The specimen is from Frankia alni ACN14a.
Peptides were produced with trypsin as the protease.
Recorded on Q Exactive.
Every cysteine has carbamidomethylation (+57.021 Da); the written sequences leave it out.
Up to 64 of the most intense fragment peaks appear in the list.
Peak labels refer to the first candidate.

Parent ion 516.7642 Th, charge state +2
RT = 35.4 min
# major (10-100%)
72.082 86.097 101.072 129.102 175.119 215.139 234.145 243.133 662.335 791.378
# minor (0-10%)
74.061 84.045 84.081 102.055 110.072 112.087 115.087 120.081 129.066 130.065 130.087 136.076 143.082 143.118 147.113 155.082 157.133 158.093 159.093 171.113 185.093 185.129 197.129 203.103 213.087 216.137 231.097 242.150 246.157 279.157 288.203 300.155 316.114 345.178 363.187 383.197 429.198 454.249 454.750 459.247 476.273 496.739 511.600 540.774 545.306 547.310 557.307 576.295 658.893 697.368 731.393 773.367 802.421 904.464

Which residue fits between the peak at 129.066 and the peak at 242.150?
A residue mass of 113.084, that of leucine or isoleucine (L/I), matches the observed gap of 113.084.

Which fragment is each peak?
84.045,immonium E-H2O
84.081,immonium K-NH3
86.097,immonium L/I
101.072,a2
102.055,immonium E
129.066,b2
129.102,y1-H2O
130.087,y1-NH3
147.113,y1
157.133,int. AI-CO
185.129,int. AI
215.139,int. IE-CO
216.137,y2-H2O
234.145,y2
242.150,b3
243.133,int. IE
300.155,int. DAL
316.114,int. EDA
345.178,y3-H2O
363.187,y3
429.198,int. AIED
459.247,y4-NH3
476.273,y4
547.310,y5
662.335,y6
773.367,y7-H2O
791.378,y7
904.464,y8

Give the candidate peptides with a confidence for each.
GAIEDALESK, probability 99%

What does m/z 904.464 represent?
For m/z 904.464, the assignment is y8: the last 8 residues (IEDALESK), charge 1+.

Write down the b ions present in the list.
b2 and b3.

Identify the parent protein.
Sugar ABC transporter (Sugar-binding lipoprotein) (Maltodextrin-binding protein) (FRAAL3765, Q0RJA4), residues 370 to 379.

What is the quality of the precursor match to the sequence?
Theoretical m/z 516.7640; mass error +0.3 ppm.